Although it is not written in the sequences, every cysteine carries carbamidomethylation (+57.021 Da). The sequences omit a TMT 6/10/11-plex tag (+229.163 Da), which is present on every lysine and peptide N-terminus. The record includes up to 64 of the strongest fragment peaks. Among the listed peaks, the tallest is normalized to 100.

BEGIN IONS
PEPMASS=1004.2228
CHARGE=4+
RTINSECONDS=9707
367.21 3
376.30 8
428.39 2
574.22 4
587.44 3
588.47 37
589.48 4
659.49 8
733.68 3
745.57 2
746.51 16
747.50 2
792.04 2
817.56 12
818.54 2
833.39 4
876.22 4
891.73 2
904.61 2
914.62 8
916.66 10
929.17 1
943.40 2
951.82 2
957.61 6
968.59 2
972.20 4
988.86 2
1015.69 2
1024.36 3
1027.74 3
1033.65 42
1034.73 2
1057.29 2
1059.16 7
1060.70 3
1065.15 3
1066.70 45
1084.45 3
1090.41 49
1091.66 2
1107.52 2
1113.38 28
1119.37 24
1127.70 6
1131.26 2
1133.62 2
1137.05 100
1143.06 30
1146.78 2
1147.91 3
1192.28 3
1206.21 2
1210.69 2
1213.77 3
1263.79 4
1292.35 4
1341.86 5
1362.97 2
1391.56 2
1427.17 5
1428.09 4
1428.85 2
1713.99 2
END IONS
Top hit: DNDFSYRPNMICNFLHENEDEEVVASAPDK
Match confidence: 0.99
Modified residues: only the fixed ones | Elemental formula: C167[13C]8H263N43[15N]2O59S2 | Theoretical neutral mass: 4012.8613 Da | Error: +0.2 ppm | Explained intensity: 80% | Cleavages seen: 12 of 29 | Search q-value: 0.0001 | From protein: General transcription factor 3C polypeptide 6 (GTF3C6, Q969F1) | Residues: 130-159
Identified fragments: y18++ at 1137.05, b25+++ at 1090.41, b24+++ at 1066.70, b23+++ at 1033.65, y3 at 588.47, b27+++ at 1143.06, b26-H2O+++ at 1113.38, b26+++ or b16-NH3++ at 1119.37, y5 at 746.51, y6 at 817.56, y7 at 916.66, b20+++ at 914.62, y4 at 659.49, y1 at 376.30, b15++ at 1059.16, b3 at 574.22, y3 isotope at 589.48, b17++ at 1192.28, y27+++ at 1147.91, y6 isotope at 818.54, y8 at 1015.69, y5 isotope at 747.50

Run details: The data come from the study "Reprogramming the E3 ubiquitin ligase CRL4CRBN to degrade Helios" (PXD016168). This sample is of Homo sapiens origin. The study develops small-molecule molecular glues that reprogram the CRL4-CRBN E3 ligase to degrade the Treg transcription factor Helios. Global proteomics in Jurkat cells treated with DMSO (triplicate) or 1 µM of compound ALV1 or ALV2 for 4 hours assesses degradation selectivity, with all conditions multiplexed in one TMT 11-plex pool analysed as 24 fractions. Conditions of this sample: run type: fraction series; strain: Jurkat; material: cells; health: T-cell acute lymphoblastic leukemia cell line; time: 4 hours; tmt channels: vehicle (DMSO) x3, ALV1 1 µM, ALV2 1 µM; fraction: 17. Proteolytic enzyme: trypsin. Setup: Orbitrap Fusion Lumos, CID. Fragment tolerance: 0.5 m/z.